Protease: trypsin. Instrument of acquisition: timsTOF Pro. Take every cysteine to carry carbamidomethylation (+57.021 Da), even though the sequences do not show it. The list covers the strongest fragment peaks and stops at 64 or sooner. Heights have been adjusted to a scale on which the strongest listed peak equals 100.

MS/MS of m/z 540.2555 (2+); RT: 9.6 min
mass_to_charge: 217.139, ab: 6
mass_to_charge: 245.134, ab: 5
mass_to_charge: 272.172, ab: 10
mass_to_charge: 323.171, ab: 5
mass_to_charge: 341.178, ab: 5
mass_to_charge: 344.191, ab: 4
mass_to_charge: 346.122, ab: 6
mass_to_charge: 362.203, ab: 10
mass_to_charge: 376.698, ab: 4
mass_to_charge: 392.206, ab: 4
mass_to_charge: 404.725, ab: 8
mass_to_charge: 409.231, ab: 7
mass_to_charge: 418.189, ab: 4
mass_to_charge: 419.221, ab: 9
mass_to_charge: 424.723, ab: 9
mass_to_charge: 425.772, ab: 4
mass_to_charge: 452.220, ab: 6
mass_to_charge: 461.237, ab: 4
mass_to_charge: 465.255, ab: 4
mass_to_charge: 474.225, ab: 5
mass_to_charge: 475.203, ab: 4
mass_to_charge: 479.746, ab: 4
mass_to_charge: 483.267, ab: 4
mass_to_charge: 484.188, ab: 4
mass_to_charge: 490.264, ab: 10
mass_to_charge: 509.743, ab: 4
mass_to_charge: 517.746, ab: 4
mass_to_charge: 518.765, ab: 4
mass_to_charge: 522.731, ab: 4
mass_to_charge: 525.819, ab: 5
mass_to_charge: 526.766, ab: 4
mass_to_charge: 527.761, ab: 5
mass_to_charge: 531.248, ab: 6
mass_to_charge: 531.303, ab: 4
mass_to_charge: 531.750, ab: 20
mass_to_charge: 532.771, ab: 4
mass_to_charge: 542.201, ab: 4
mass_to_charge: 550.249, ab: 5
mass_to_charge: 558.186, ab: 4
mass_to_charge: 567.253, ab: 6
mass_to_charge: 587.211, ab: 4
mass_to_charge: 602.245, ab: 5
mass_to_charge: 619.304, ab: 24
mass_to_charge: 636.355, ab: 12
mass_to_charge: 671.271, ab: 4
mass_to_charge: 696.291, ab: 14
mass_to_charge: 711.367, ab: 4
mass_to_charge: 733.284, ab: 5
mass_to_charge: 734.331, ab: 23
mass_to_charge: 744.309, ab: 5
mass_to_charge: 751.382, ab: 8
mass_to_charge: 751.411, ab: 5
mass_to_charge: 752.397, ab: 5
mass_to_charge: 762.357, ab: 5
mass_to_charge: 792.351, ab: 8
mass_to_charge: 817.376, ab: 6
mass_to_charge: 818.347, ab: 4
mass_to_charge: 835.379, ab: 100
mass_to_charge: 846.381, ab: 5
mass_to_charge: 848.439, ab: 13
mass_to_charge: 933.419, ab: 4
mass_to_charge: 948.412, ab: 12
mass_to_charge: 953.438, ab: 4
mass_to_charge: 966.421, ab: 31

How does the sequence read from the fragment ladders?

The precursor at m/z 540.2555 with charge 2+ has a neutral mass of 1078.496 Da.

With water plus a proton (19.018) as the starting point, the y ladder from the C-terminus reads:
y ion 362.203: +343.185 = a stretch of undetermined residues
y ion 419.221: +57.018 = G
y ion 490.264: +71.043 = A
y ion 619.304: +129.040 = E
y ion 734.331: +115.027 = D
y ion 835.379: +101.048 = T
y ion 966.421: +131.042 = M
Delta mass, final y ion to intact peptide (MH+): 113.08 = L/I

So far the sequence reads LMTDEAG<343.185>, with masses in place of the unread parts. Read L as L or I.

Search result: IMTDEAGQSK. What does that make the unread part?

The gap of 343.185 is QSK, calculated 343.186.
Whole peptide: calculated 1078.496 Da, measured 1078.496.

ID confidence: 0.99
Peak identities:
835.38,y8
966.42,y9
619.30,y6
734.33,y7
531.75,precursor-NH3 2+
948.41,y9-H2O
362.20,y3
490.26,y5
419.22,y4
346.12,int. TDE
531.25,precursor-H2O 2+
817.38,y8-H2O
217.14,a2
245.13,b2
344.19,y3-H2O
418.19,y8 2+
818.35,y8-NH3
475.20,y9-NH3 2+